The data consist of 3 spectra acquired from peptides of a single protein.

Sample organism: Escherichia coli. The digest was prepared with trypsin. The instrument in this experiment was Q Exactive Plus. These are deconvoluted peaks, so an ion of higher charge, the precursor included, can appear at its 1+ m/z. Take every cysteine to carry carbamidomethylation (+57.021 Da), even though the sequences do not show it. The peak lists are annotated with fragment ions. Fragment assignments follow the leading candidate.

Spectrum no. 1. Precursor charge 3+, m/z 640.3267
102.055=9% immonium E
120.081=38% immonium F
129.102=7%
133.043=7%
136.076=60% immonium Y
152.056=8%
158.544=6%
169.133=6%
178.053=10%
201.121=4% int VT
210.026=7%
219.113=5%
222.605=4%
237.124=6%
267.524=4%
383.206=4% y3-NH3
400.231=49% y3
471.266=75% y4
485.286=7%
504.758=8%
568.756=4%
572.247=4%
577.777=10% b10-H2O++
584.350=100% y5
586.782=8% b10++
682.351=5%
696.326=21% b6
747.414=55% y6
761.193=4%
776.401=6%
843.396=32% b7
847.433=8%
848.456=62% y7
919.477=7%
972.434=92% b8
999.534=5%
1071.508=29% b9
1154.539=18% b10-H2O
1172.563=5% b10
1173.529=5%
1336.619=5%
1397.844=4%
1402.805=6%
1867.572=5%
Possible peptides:
1. [-17.0265]-QLEREGFEVTYLAPQR (near certain)

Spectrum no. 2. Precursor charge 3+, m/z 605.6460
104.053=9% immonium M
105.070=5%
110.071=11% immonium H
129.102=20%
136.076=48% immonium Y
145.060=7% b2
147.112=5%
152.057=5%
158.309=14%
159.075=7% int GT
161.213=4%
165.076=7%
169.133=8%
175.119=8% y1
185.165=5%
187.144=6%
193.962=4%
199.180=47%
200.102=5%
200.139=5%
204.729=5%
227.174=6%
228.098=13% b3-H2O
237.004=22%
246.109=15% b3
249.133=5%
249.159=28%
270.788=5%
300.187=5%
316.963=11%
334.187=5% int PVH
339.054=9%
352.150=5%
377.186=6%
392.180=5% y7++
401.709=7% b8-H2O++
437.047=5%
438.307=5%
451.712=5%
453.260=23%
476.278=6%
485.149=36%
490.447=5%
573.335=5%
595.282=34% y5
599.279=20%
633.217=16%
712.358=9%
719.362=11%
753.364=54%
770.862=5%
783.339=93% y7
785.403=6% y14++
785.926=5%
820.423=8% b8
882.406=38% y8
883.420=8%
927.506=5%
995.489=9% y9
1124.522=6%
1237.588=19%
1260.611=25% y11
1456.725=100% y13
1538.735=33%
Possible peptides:
1. SGTLPVHQIVGMGEAYR (near certain)

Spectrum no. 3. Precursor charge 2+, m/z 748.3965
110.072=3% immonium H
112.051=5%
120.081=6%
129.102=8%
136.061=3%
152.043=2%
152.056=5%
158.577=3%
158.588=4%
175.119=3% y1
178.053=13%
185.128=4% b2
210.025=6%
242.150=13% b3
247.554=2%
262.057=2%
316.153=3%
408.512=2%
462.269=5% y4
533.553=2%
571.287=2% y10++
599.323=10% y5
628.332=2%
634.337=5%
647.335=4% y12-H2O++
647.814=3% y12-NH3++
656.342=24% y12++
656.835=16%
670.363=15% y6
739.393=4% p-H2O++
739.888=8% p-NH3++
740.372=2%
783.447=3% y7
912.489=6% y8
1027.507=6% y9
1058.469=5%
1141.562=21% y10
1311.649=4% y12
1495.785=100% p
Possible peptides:
1. ALGLNDELAHSSIR (near certain)

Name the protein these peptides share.
Cysteine desulfurase IscS (iscS, P0A6B9).

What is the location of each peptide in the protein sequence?
QLEREGFEVTYLAPQR (113-128), SGTLPVHQIVGMGEAYR (241-257), ALGLNDELAHSSIR (341-354).

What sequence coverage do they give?
Together they cover 47 out of 404 residues (12%).